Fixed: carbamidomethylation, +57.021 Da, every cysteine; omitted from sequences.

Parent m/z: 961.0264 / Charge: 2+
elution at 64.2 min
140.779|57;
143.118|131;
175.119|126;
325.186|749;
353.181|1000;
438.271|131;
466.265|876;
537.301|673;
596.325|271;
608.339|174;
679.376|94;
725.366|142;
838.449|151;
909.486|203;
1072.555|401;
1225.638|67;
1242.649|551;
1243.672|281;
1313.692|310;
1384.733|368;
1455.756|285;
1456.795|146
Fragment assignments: 175.119 -> y1, 325.186 -> a4, 353.181 -> b4, 438.271 -> a5, 466.265 -> b5, 537.301 -> b6, 596.325 -> y5, 608.339 -> b7, 679.376 -> b8, 725.366 -> y6, 838.449 -> y7, 909.486 -> y8, 1072.555 -> y9, 1225.638 -> y11-17, 1242.649 -> y11, 1313.692 -> y12, 1384.733 -> y13, 1455.756 -> y14
Top candidate: [Gln->pyro-Glu]-QAGILAAAGLYALEHNVAR (90%)
Mods: cyclisation to pyroglutamate on the N-terminus
Formula: C86H137N25O25
Calculated mass: 1920.0217 Da
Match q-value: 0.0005
Neutral mass: 1920.038 Da
Order not fixed by the main ion series: Q1-I4, G9-L10, H15-A18

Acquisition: Protease used: trypsin. Instrument and fragmentation method: Q Exactive, HCD.